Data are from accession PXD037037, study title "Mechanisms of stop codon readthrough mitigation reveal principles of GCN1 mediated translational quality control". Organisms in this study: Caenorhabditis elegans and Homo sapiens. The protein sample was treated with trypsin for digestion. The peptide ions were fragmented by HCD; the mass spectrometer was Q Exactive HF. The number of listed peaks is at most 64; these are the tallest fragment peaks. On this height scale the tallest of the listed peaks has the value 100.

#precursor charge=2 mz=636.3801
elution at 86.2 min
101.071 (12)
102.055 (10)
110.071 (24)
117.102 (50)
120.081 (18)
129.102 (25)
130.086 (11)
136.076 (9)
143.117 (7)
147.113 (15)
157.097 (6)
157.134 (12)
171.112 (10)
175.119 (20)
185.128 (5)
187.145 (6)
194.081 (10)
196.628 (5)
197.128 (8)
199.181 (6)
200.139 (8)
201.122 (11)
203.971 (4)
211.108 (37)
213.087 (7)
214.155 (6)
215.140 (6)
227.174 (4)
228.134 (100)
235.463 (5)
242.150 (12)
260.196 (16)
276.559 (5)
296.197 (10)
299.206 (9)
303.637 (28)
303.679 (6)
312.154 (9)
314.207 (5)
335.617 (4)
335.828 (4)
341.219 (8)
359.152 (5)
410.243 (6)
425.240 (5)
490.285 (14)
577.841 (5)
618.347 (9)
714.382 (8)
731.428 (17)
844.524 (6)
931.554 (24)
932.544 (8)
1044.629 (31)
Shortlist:
- VQLSLLQTELK	firm
Elemental formula: C57H102N14O18; Calculated monoisotopic mass: 1270.7497 Da; Share of listed intensity explained: 58%; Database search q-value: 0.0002; Protein: Pericentrin (PCNT, O95613); Order not fixed by the main ion series: V1-Q2, T8-E9
Interpreted peaks:
* 101.071 = Q immonium
* 102.055 = E immonium
* 129.102 = y1-H2O
* 130.086 = y1-NH3
* 147.113 = y1
* 199.181 = internal LL-CO
* 200.139 = a2
* 201.122 = internal LS
* 211.108 = b2-NH3
* 214.155 = internal QL-CO
* 227.174 = internal LL
* 228.134 = b2
* 242.150 = internal QL
* 260.196 = y2
* 296.197 = internal LSL-H2O
* 314.207 = internal LSL
* 341.219 = b3
* 410.243 = b4-H2O
* 490.285 = y4
* 577.841 = y10-H2O(2+)
* 618.347 = y5
* 731.428 = y6
* 844.524 = y7
* 931.554 = y8
* 1044.629 = y9